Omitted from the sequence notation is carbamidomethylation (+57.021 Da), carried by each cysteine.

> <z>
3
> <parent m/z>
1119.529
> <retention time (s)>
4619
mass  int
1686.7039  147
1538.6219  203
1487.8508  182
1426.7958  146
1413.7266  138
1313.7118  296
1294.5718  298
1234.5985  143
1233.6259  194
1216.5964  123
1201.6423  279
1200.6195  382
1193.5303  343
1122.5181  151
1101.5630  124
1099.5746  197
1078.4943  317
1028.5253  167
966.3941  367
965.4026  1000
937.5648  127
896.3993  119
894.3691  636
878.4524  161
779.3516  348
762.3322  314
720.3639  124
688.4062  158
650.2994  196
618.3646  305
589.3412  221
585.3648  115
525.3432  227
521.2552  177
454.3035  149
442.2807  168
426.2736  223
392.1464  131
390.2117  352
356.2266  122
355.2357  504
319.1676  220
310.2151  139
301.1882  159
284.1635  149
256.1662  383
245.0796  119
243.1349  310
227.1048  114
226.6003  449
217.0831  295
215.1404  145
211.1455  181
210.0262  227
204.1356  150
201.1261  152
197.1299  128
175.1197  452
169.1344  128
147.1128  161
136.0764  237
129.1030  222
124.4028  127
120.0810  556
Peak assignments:
| m/z | ion |
|---|---|
| 120.0810 | immonium F |
| 129.1030 | a2 |
| 136.0764 | immonium Y |
| 169.1344 | PV-CO internal |
| 175.1197 | y1 |
| 197.1299 | PV internal |
| 215.1404 | LE-CO internal |
| 217.0831 | TD internal |
| 243.1349 | LE internal |
| 245.0796 | DE internal |
| 256.1662 | b3 |
| 284.1635 | SPV internal |
| 310.2151 | PVL internal |
| 355.2357 | b4 |
| 390.2117 | y3 |
| 392.1464 | EFD internal |
| 454.3035 | b5 |
| 521.2552 | y4 |
| 525.3432 | b6 |
| 650.2994 | y5 |
| 688.4062 | b7 |
| 779.3516 | y6 |
| 894.3691 | y7 |
| 965.4026 | y8 |
| 1078.4943 | y9 |
| 1193.5303 | y10 |
| 1216.5964 | b13-NH3 |
| 1233.6259 | b13 |
| 1294.5718 | y11 |
| 1538.6219 | y13 |
Leading candidate: GVVVVAYATDGNSPVLEFDETDIADEEMSQR - very strong, 99%
PTMs: none
Calculated monoisotopic mass: 3355.5402 Da
Share of listed intensity explained: 56%
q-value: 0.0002
Residues whose order the peaks leave open: G1-V3, A8-S13, P14-F18, D19-E20, S29-Q30

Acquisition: The sample under study is from Arabidopsis thaliana. Experimental condition: strain: Col-0; genotype: wild type; treatment: 15N metabolic labelling. The sample was digested using trypsin. The instrument in this experiment was Orbitrap Exploris 240; ions were fragmented by HCD.